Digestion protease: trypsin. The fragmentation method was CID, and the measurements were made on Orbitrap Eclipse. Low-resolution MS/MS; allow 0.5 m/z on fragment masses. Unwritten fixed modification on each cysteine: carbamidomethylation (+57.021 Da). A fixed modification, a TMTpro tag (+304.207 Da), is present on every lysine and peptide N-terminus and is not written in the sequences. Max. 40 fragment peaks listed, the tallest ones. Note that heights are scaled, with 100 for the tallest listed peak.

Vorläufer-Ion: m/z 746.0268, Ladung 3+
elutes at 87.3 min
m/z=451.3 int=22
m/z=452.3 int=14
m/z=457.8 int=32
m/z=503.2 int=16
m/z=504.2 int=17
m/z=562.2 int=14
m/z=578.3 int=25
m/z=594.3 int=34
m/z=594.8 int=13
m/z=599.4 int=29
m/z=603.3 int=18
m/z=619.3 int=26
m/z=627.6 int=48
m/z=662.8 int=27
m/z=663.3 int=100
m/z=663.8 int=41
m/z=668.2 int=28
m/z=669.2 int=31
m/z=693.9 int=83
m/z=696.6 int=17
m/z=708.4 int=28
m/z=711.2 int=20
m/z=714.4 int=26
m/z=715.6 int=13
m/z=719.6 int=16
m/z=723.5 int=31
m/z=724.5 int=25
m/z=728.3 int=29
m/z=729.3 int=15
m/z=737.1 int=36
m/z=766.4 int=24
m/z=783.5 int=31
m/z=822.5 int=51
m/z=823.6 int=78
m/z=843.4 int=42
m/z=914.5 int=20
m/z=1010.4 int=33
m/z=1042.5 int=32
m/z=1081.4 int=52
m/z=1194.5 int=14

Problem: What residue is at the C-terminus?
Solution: R = arginine.

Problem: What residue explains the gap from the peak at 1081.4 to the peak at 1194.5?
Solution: The spacing of 113.1 matches leucine or isoleucine (L/I), whose residue mass is 113.1.

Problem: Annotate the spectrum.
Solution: 562.2: y4 | 619.3: y5 +G | 766.4: y6 +F | 1010.4: y8 +DE | 1081.4: y9 +A | 1194.5: y10 +L | 599.4: b2 +FF | 714.4: b3 +D | 843.4: b4 +E | 914.5: b5 +A | 1042.5: b6 +Q | 578.3: b7(2+) +L | 715.6: b3 iso1

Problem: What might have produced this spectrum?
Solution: FFDEAQLADEFGHSYR
Assignment confidence: 99%